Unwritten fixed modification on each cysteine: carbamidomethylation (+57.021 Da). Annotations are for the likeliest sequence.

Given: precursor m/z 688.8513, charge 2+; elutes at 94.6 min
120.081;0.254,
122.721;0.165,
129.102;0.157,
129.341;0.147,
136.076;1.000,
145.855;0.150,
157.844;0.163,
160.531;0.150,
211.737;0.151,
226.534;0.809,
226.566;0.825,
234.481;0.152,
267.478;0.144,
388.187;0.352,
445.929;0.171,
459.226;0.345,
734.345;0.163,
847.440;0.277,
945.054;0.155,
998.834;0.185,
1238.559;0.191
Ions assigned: 734.35 [y6], 847.44 [y7 +I], 388.19 [b3 +[Gln->pyro-Glu]-QIY], 459.23 [b4 +A], 129.10 [y1-18], 136.08 [Imm-Y]
Peptide call: [Gln->pyro-Glu]-QIYAAIEETVEK [90%]
Calculated monoisotopic mass: 1375.6871 Da; Mass error: +0.7 ppm; Share of listed intensity explained: 38%; Bonds covered: 4 of 11; Precursor neutral mass: 1375.688 Da; Residues whose order the peaks leave open: Q1-Y3, E7-K12

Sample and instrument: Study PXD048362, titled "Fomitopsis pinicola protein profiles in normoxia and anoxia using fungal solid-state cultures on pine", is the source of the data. The sample comes from Fomitopsis pinicola. Proteolytic enzyme: trypsin. The instrument was Orbitrap Exploris 480.